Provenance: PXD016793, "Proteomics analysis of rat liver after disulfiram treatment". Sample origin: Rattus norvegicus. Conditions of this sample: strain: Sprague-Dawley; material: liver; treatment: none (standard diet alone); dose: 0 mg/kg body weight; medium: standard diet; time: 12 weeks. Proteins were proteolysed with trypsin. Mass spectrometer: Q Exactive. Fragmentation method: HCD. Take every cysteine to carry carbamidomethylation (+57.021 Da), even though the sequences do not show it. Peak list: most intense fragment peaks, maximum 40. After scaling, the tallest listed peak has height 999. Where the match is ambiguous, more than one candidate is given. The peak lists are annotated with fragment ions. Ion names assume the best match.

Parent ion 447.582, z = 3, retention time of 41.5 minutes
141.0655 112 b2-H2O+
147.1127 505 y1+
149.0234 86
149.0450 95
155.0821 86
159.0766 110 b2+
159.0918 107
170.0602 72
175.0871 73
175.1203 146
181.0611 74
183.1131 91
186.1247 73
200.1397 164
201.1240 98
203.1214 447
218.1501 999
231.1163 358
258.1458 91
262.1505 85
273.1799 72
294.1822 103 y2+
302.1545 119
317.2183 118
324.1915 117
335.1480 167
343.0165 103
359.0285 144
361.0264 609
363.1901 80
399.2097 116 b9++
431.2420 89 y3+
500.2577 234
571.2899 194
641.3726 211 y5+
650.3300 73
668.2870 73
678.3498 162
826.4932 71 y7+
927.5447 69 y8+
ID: GTGPTTGKPLHFK (99%)
Modified residues: none; Elemental formula: C61H97N17O17; Share of listed intensity explained: 20%; Observed mass: 1339.724 Da